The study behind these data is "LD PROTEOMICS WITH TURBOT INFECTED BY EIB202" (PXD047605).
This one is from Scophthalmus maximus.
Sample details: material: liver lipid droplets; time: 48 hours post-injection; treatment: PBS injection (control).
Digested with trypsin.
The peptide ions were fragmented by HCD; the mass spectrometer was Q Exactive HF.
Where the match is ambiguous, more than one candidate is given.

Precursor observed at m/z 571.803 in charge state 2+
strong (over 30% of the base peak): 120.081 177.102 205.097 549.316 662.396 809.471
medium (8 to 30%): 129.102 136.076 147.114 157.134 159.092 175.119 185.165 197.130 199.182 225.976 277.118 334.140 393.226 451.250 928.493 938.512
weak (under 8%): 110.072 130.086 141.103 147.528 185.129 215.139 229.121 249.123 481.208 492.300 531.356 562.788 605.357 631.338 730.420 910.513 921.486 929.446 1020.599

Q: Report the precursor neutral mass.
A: With 1.00728 as the proton mass, (m/z − 1.00728) × 2 = 1141.591 Da.

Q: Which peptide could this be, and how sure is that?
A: GFEFLGVAFR
Match probability: 0.99

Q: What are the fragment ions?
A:
m/z 175.119: y1
m/z 393.226: y3
m/z 492.300: y4
m/z 549.316: y5
m/z 662.396: y6
m/z 809.471: y7
m/z 938.512: y8
m/z 205.097: b2
m/z 334.140: b3
m/z 481.208: b4
m/z 921.486: y8-NH3
m/z 177.102: a2
m/z 249.123: int. FE-CO
m/z 277.118: int. FE
m/z 120.081: F immonium

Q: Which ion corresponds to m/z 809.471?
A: m/z 809.471 is y7: the last 7 residues (FLGVAFR), charge 1+.

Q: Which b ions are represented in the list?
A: b2, b3 and b4.